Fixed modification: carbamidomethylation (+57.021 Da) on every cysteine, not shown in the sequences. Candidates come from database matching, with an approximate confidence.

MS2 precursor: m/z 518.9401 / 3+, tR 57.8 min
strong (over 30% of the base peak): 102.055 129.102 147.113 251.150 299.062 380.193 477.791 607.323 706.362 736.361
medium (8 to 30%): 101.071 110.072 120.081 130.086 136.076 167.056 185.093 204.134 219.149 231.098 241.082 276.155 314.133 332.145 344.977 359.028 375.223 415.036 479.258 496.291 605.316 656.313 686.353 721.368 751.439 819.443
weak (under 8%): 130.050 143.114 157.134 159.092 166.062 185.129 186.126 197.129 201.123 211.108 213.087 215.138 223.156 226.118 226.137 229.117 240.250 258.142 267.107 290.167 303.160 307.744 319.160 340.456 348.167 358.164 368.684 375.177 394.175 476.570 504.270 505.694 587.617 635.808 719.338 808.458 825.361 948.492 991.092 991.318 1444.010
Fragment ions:
ion	m/z
imm. Q	101.071
imm. E	102.055
imm. H	110.072
y1-H2O	129.102
y1-NH3	130.086
y1	147.113
int LT-H2O	197.129
int EV-CO	201.123
int EV-H2O	211.108
int TE-H2O	213.087
int LT	215.138
a2	223.156
int EV	229.117
int TE	231.098
b2	251.150
y2-H2O	258.142
int HE	267.107
y2	276.155
y5++	303.160
int TTE-H2O	314.133
int TTE	332.145
int EVE	358.164
b6++	368.684
y3	375.223
b3	380.193
b4	479.258
y4	504.270
y5	605.316
b5	607.323
y6	706.362
b6-NH3	719.338
y12++	721.368
b6	736.361
y7	819.443
y8	948.492
Proposed sequence: LHEVQELTTEVEK (99%)
PTMs: none | Monoisotopic mass: 1553.7937 Da | Precursor mass error: +3.1 ppm | Matched intensity: 59% | Taxon: Homo sapiens

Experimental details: Source organism: Homo sapiens. The peptide ions were fragmented by HCD.